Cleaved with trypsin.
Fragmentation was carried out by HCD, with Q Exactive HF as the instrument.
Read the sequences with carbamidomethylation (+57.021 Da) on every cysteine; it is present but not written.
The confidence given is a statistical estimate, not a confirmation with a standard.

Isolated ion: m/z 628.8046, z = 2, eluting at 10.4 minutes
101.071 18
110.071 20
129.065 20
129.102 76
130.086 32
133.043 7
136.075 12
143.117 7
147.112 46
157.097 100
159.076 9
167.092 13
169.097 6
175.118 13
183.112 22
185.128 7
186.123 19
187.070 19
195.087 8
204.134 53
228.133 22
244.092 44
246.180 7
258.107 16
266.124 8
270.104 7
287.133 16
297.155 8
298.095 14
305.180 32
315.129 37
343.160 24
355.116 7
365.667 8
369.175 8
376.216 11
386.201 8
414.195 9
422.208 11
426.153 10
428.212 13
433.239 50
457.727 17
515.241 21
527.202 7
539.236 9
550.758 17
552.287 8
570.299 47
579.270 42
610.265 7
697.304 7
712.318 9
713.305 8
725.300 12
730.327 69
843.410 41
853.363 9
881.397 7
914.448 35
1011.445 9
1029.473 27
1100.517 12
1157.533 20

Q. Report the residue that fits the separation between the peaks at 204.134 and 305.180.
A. The spacing comes out at 101.046. That corresponds to threonine (T), residue mass 101.048.

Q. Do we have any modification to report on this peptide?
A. None to report.

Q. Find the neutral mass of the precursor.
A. 1255.595 Da. Working: subtract the proton mass 1.00728 from the m/z, then multiply by 2.

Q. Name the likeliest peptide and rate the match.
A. VGADALCHGATGK - 99%

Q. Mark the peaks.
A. 101.071 is int GA-CO | 110.071 is H immonium | 129.065 is int GA | 129.102 is a2 | 130.086 is y1-NH3 | 133.043 is C(cam) immonium | 147.112 is y1 | 157.097 is b2 | 159.076 is int TG | 167.092 is int HG-CO | 185.128 is int AL | 186.123 is y2-H2O | 187.070 is int AD | 195.087 is int HG | 204.134 is y2 | 228.133 is b3 | 244.092 is int GAD | 258.107 is int ADA | 266.124 is int HGA | 287.133 is int GATG | 298.095 is int CH | 305.180 is y3 | 315.129 is int GADA | 343.160 is b4 | 355.116 is int CHG | 365.667 is y7++ | 376.216 is y4 | 386.201 is a5 | 414.195 is b5 | 422.208 is y8++ | 426.153 is int CHGA | 433.239 is y5 | 457.727 is y9++ | 515.241 is y10++ | 550.758 is y11++ | 552.287 is y6-H2O | 570.299 is y6 | 579.270 is y12++ | 712.318 is y7-H2O | 713.305 is y7-NH3 | 730.327 is y7 | 843.410 is y8 | 881.397 is b9 | 914.448 is y9 | 1029.473 is y10 | 1100.517 is y11 | 1157.533 is y12

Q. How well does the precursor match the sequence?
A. With a calculated m/z of 628.8062, the error comes to -2.6 ppm.